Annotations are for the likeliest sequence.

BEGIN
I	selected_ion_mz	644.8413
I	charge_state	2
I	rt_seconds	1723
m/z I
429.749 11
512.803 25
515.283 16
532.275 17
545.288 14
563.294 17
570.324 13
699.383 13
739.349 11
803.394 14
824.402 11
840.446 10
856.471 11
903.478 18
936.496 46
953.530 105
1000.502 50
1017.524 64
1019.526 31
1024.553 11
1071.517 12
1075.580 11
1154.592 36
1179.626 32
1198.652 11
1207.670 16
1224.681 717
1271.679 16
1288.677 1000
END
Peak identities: 1017.524 is y10 | 699.383 is y7-NH3 | 856.471 is y9-CH4SO | 953.530 is y10-CH4SO | 1000.502 is y10-NH3 | 1071.517 is y11-NH3 | 1288.677 is precursor
Proposed sequence: SLAPGM[+15.9949]ALGSGRR
Estimated confidence: possible, 60%

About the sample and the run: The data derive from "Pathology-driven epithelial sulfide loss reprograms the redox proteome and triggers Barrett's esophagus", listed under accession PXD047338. The sample was obtained from Homo sapiens. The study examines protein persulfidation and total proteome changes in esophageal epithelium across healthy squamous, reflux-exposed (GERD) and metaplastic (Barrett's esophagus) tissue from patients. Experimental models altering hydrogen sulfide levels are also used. The digestion used trypsin. Instrument used: timsTOF Pro 2.